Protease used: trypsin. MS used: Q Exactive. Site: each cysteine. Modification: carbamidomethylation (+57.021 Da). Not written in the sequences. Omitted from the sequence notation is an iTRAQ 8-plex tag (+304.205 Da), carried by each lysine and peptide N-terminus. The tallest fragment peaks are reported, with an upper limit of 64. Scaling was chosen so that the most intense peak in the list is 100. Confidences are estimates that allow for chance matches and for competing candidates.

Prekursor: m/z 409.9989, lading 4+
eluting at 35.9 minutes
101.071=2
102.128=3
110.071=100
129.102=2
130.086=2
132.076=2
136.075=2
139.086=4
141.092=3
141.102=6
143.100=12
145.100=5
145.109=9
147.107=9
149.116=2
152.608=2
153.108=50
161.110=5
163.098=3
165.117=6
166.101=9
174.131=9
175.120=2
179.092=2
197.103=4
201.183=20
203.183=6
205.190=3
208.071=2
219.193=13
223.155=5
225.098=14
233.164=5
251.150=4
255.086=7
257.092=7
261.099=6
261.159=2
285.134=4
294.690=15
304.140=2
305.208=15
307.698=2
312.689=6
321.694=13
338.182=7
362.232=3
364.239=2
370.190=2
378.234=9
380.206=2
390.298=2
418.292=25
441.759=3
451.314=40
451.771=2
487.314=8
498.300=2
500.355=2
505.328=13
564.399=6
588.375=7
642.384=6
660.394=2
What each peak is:
110.071	imm. H
197.103	internal-SH-CO
223.155	internal-HL-CO
225.098	internal-SH
233.164	internal-LF-CO
251.150	internal-HL
261.159	internal-LF
285.134	internal-FH
294.690	y(2)^2
312.689	b(3)-H2O^2
321.694	b(3)^2
338.182	internal-SHL
378.234	b(4)^2
390.298	a(1)
418.292	b(1)
441.759	y(4)^2
451.314	y(1)
451.771	b(5)^2
487.314	b(2)-H2O
498.300	y(5)^2
505.328	b(2)
588.375	y(2)
642.384	b(3)
Peptide: ISHLFFHK (prob. 99%)
Formula: C65[13C]14H121N19[15N]2O16 | Precursor mass error: -2.8 ppm | Bonds covered: 7 of 7 | Measured neutral mass: 1635.966 Da | Order not fixed by the main ion series: none